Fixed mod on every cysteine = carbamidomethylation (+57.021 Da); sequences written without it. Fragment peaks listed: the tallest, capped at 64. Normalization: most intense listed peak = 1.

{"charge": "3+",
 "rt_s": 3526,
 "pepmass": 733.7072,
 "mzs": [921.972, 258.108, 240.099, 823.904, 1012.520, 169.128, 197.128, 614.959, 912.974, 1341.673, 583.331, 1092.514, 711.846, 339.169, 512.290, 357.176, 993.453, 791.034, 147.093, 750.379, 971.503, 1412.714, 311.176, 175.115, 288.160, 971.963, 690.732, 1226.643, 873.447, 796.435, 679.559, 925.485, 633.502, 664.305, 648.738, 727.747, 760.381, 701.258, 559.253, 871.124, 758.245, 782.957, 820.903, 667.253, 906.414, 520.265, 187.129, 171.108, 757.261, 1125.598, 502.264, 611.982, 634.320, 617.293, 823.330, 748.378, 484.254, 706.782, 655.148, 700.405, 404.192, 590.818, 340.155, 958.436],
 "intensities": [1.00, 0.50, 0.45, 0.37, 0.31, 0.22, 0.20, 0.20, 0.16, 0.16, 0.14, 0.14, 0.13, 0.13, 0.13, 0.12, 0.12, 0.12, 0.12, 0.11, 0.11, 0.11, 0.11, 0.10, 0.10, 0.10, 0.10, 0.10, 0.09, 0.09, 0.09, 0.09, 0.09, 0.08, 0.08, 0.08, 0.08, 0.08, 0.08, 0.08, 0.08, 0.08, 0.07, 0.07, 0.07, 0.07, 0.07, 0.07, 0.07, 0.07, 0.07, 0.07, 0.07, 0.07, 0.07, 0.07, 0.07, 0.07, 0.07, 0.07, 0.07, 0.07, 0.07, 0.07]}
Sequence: EQVPVFSADTLSENVATHVR
Match confidence: firm, 99%
Mods: none
Chemical formula: C95H151N27O33
Theoretical neutral mass: 2198.0968 Da
Bond coverage: 14 of 19
Protein's organism: Toxoplasma gondii
Measured neutral mass: 2198.100 Da
Stretches of unproven order: E1-Q2, N14-V15, T17-R20
Matched peaks: 512.290 -> y4, 583.331 -> y5, 796.435 -> y7, 925.485 -> y8, 1012.520 -> y9, 1125.598 -> y10, 1226.643 -> y11, 1341.673 -> y12, 1412.714 -> y13, 750.379 -> y14(2+), 823.904 -> y15(2+), 873.447 -> y16(2+), 921.972 -> y17(2+), 971.503 -> y18(2+), 258.108 -> b2, 357.176 -> b3, 912.974 -> y17-18(2+), 240.099 -> b2-18, 339.169 -> b3-18, 340.155 -> b3-17, 197.128 -> internal VP, 502.264 -> internal PVFSA, 617.293 -> internal PVFSAD

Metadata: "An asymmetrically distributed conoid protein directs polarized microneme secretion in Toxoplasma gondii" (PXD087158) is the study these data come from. Species sampled: Toxoplasma gondii ME49. The proteins had been digested by trypsin.